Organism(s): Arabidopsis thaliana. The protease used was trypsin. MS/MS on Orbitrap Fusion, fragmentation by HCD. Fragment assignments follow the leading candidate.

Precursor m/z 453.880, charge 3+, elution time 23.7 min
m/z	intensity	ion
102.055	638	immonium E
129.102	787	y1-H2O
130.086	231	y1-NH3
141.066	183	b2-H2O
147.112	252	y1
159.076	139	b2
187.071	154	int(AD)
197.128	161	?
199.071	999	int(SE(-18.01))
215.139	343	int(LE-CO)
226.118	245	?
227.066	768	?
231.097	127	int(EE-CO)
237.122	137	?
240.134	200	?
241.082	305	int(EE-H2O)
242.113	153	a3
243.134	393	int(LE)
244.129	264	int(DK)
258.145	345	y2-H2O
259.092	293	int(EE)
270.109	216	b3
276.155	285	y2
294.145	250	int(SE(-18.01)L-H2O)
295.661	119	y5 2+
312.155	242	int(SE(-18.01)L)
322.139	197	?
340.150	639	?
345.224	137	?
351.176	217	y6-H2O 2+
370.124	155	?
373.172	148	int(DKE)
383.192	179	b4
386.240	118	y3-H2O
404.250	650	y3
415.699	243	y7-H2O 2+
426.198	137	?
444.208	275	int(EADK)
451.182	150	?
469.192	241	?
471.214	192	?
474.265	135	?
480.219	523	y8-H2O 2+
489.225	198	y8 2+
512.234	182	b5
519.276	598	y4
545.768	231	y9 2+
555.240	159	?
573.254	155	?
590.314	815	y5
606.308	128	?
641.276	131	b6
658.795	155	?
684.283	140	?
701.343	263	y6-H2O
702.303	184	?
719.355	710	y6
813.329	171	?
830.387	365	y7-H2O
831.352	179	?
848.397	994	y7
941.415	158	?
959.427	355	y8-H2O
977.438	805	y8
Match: ASE(-18.01)LEEEADKEK
Estimated confidence: low
Alternatives: AS(-18.01)ELEEEADKEK - very low; ASELE(-18.01)EEADKEK - very low; ASELEE(-18.01)EADKEK - very low
Protein's organism: Arabidopsis thaliana | Measured neutral mass: 1358.618 Da